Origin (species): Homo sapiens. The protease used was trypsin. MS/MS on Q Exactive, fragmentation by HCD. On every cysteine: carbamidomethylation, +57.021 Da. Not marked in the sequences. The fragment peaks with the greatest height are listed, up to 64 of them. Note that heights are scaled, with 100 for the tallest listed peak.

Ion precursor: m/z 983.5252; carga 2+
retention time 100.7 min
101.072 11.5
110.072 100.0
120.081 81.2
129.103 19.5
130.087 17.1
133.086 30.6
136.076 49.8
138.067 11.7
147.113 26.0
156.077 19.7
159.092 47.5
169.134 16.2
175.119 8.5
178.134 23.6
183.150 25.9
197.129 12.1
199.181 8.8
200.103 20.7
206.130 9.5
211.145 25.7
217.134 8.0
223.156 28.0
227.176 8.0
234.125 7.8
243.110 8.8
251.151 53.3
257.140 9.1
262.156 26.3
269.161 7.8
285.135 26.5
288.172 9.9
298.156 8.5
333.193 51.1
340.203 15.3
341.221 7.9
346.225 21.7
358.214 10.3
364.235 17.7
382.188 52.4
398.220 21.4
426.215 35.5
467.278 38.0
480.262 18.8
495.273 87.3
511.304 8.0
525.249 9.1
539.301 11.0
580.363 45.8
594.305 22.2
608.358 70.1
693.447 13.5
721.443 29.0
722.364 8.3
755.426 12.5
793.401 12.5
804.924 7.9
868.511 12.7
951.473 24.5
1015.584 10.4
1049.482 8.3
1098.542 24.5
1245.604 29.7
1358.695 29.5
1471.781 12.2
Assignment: LPFHLIFFGTAQNFWK
Certainty: confident
PTMs: none
Formula: C100H136N22O20
Calculated monoisotopic mass: 1965.0301 Da
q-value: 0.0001
Protein: Kinetochore-associated protein 1 (KNTC1, P50748)
Position in protein: 1591-1606
Taxon: Homo sapiens
Neutral mass: 1965.036 Da
Stretches of unproven order: L1-P2, G9-T10
Interpreted peaks: 101.072 = imm(Q) | 110.072 = imm(H) | 120.081 = imm(F) | 129.103 = y(1)-H2O | 130.087 = y(1)-NH3 | 147.113 = y(1) | 159.092 = imm(W) | 183.150 = a(2) | 199.181 = internal LI-CO | 200.103 = internal AQ | 211.145 = b(2) | 223.156 = internal HL-CO | 227.176 = internal LI | 243.110 = internal QN | 251.151 = internal HL | 257.140 = internal FH-CO | 285.135 = internal FH | 333.193 = y(2) | 340.203 = b(3)-H2O | 358.214 = b(3) | 364.235 = internal HLI | 382.188 = internal PFH | 398.220 = internal FHL | 467.278 = a(4) | 480.262 = y(3) | 495.273 = b(4) | 511.304 = internal FHLI | 580.363 = a(5) | 594.305 = y(4) | 608.358 = b(5) | 693.447 = a(6) | 721.443 = b(6) | 722.364 = y(5) | 755.426 = internal PFHLIF | 793.401 = y(6) | 804.924 = y(13)++ | 868.511 = b(7) | 951.473 = y(8) | 1015.584 = b(8) | 1098.542 = y(9) | 1245.604 = y(10) | 1358.695 = y(11) | 1471.781 = y(12)